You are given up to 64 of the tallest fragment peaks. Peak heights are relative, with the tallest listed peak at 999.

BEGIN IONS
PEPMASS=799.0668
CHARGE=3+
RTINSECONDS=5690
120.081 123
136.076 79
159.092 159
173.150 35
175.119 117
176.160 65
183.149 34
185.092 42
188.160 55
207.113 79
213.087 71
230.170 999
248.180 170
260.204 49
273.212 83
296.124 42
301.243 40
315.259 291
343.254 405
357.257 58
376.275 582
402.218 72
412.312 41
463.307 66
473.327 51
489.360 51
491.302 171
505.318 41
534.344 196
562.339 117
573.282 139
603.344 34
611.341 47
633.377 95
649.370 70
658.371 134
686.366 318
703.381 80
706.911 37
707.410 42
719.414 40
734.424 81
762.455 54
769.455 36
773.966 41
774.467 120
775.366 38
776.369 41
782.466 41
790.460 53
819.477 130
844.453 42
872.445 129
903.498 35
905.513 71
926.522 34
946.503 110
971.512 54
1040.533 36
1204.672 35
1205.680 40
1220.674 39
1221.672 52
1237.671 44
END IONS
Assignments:
376.275 y1 +K(tmt)
491.302 y2 +D
562.339 y3 +A
633.377 y4 +A
734.424 y5 +T
946.503 y7 +PD
402.218 b2 +(tmt)-GD
573.282 b4 +NG
686.366 b5 +I
872.445 b6 +W
971.512 b7 +V
1040.533 b8-H2O
658.371 a5
844.453 a6
120.081 immonium F
159.092 immonium W
230.170 whole tag
Candidate sequences:
1. (tmt)-GDNGIWVSFEDPDTAADK(tmt) (prob. 0.99)
Modified residues: a TMT 6/10/11-plex tag on the N-terminus and a TMT 6/10/11-plex tag on K18
Elemental formula: C100[13C]8H161N23[15N]2O36
Precursor mass error: +1.7 ppm
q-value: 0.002
Protein's organism: Drosophila melanogaster
Observed mass: 2394.179 Da
Order not shown by the fragments: G1-D2, N3-G4, S8-D11, P12-D13

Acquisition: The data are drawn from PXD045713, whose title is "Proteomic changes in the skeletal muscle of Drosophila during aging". In terms of species, the sample is from Drosophila melanogaster. Conditions of this sample: run type: fraction series; strain: w1118; material: thorax (skeletal muscle), male; mixed conditions: age 1 week and 8 weeks; fraction: 9. Proteolysis was carried out with trypsin. Spectra from Orbitrap Fusion, fragmentation method HCD.